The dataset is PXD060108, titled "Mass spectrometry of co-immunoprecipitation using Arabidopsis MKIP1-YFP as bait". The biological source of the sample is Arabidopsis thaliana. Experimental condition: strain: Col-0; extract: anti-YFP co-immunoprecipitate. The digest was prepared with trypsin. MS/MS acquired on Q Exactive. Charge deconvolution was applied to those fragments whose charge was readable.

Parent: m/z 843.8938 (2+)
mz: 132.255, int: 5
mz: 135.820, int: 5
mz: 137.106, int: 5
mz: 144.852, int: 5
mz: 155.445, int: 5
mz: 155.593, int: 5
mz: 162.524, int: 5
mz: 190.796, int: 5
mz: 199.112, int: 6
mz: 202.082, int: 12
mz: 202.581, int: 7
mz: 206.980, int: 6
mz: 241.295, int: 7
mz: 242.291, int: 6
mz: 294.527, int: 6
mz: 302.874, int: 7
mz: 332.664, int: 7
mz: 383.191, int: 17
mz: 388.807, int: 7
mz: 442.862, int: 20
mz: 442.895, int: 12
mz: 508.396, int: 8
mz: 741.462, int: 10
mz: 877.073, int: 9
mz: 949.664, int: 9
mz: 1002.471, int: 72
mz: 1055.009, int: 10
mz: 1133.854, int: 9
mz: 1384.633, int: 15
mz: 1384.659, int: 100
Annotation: y14 = 1384.659, y10 = 1002.471, int PGLD = 383.191, b2 = 202.082
Potential peptides:
1. SNTPGLDPGDLGTEGEK (0.60)
Observed mass: 1685.773 Da